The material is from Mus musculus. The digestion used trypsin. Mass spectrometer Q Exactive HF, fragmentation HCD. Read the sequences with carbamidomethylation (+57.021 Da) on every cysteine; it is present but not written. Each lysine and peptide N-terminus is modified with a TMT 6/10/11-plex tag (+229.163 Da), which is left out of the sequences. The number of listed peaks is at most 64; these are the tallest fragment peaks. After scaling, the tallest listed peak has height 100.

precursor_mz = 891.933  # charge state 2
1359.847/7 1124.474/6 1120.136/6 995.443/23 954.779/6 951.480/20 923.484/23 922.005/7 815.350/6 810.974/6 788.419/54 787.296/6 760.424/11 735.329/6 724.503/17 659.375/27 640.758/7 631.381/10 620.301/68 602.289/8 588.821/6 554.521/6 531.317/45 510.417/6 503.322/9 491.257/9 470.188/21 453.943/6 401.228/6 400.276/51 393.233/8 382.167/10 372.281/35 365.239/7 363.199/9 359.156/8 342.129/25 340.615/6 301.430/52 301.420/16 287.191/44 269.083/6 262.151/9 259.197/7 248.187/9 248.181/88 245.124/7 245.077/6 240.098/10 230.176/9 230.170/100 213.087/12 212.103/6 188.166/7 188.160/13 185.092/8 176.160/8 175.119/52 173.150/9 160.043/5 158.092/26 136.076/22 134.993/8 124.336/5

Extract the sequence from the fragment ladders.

Charge 2+ and m/z 891.933 put the neutral mass of the precursor at 1781.851 Da.

The y ions, taken from the C-terminus, build up from water plus a proton (19.018):
y1 175.119: +156.101 = R
y2 262.151: +87.032 = S
y3 363.199: +101.048 = T
y4 491.257: +128.058 = Q
y5 620.301: +129.044 = E
y6 735.329: +115.028 = D
y8 995.443: +260.114 = possibly L/I + M(+15.99), or P + Y (order not shown)
MH+ minus the last y ion: 787.42 = an open gap

b series, reading in from the N-terminus, initial value a proton (1.007):
b1 287.191: +286.184 = G with the terminal +229.16
b2 400.276: +113.085 = L/I
b3 531.317: +131.041 = M
b4 659.375: +128.058 = Q
b5 788.419: +129.044 = E
b6 951.480: +163.061 = Y

Joining the ladders at b 951.480 and y 735.329: 97.06 = P

The peptide assignment is GLMQEYPDEQTSR, for which the calculated mass is 1781.846 Da. The masses do not tell L from I, so that choice is not read from the ladders.

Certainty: 99%
Assigned peaks:
y1+	175.119
y2+	262.151
y3+	363.199
y4+	491.257
y5+	620.301
y6+	735.329
y8+	995.443
b1+	287.191
b2+	400.276
b3+	531.317
b4+	659.375
b5+	788.419
b6+	951.480
y1-NH3+	158.092
y2-NH3+	245.124
y5-H2O+	602.289
y7-NH3+	815.350
a1+	259.197
a2+	372.281
a3+	503.322
a4+	631.381
a5+	760.424
a6+	923.484
int. PD-CO	185.092
int. PD	213.087
int. DE	245.077
int. PDE	342.129
int. EQT	359.156
int. PDEQ	470.188
imm Y	136.076
whole tag	230.170